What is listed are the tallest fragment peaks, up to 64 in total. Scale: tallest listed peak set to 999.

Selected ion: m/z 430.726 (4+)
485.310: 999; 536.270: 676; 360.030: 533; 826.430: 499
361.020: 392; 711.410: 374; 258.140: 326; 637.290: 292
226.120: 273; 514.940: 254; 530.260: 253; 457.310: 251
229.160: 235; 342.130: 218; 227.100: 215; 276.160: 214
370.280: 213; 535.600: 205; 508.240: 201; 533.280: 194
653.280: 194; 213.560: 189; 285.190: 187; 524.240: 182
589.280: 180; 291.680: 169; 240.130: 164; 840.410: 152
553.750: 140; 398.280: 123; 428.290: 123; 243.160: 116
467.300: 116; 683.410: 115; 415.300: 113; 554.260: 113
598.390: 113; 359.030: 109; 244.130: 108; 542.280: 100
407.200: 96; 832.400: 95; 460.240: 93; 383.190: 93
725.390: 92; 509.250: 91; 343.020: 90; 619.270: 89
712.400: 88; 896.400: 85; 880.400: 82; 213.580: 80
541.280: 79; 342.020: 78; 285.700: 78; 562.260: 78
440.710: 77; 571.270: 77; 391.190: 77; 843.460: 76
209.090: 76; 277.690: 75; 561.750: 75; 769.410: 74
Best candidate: LGGK(+42.05)LSP(+15.99)EDKETMEK, probability 0.45; or LGGK(+42.05)LSPEDKETM(+15.99)EK, probability 0.40
Source protein: Endoplasmic reticulum chaperone BiP (Hspa5, P06761)
Organism: Rattus norvegicus
Fragment ions (best match): {"y(2)": 276.160, "y(3)": 407.200, "y(4)": 508.240, "y(5)": 637.290, "y(6) 2+": 383.190, "y(7)": 880.400, "y(7) 2+": 440.710, "y(9) 2+": 561.750, "y(14) 3+": 536.270, "b(4)": 398.280, "b(6)": 598.390, "y(2)-H2O": 258.140, "y(5)-H2O": 619.270, "a(4)": 370.280, "int GGK(+42.05)": 285.190}

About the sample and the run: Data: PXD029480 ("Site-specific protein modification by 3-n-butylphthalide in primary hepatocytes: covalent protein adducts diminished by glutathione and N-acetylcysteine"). The sample was sourced from Rattus norvegicus. Peptides were produced with trypsin as the protease. The instrument in this experiment was Q Exactive HF-X.